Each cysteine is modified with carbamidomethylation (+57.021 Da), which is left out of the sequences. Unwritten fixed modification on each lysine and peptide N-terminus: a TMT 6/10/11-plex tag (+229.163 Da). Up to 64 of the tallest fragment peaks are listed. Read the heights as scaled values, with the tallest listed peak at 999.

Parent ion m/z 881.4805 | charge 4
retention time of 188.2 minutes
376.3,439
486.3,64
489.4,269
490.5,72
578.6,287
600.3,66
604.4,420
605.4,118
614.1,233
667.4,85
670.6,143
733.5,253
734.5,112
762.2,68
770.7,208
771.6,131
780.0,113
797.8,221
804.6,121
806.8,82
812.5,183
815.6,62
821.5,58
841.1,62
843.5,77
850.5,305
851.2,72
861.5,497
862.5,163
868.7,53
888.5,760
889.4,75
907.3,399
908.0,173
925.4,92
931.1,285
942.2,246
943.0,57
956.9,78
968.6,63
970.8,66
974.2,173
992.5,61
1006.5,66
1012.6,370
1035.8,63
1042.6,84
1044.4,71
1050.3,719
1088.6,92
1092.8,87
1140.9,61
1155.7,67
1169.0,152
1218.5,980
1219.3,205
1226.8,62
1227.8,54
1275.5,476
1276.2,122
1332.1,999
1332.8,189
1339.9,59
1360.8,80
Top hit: TIQENLNLALNSASAIGCHVVNIGAEDLK 99%
Matched intensity: 57% | From protein: Plastin-2 (LCP1, P13796) | Observed mass: 3521.893 Da | Termini: one end was not made by the enzyme | Order not fixed by the main ion series: T1-N5, L6-N7, S12-I16, H19-V20
Fragment annotation:
376.3,439 y1
486.3,64 n/a
489.4,269 y2
490.5,72 y2 13C
578.6,287 n/a
600.3,66 n/a
604.4,420 y3
605.4,118 y3 13C
614.1,233 b9++
667.4,85 n/a
670.6,143 b10++
733.5,253 y4
734.5,112 y4 13C
762.2,68 n/a
770.7,208 n/a
771.6,131 n/a
780.0,113 n/a
797.8,221 n/a
804.6,121 y5
806.8,82 n/a
812.5,183 n/a
815.6,62 b5
821.5,58 n/a
841.1,62 b14-H2O++
843.5,77 y6-H2O
850.5,305 n/a
851.2,72 n/a
861.5,497 y6
862.5,163 y6 13C
868.7,53 n/a
888.5,760 n/a
889.4,75 n/a
907.3,399 n/a
908.0,173 n/a
925.4,92 n/a
931.1,285 n/a
942.2,246 b16++
943.0,57 n/a
956.9,78 n/a
968.6,63 n/a
970.8,66 b17++
974.2,173 n/a
992.5,61 n/a
1006.5,66 n/a
1012.6,370 n/a
1035.8,63 y18++
1042.6,84 b7
1044.4,71 n/a
1050.3,719 b18++
1088.6,92 y8
1092.8,87 y19++
1140.9,61 n/a
1155.7,67 b8
1169.0,152 b20++
1218.5,980 b21++
1219.3,205 n/a
1226.8,62 b9
1227.8,54 b9 13C
1275.5,476 b22++
1276.2,122 n/a
1332.1,999 b23++
1332.8,189 n/a
1339.9,59 b10
1360.8,80 n/a

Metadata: Sample origin: Homo sapiens. Sample conditions: run type: fraction series; strain: Jurkat; material: cells; health: T-cell acute lymphoblastic leukemia cell line; time: 4 hours; tmt channels: vehicle (DMSO) x3, ALV1 1 µM, ALV2 1 µM; fraction: 22. Proteolysis was carried out with trypsin. Instrument: Orbitrap Fusion Lumos; fragmentation: CID. Expect fragment mass errors of up to 0.5 m/z.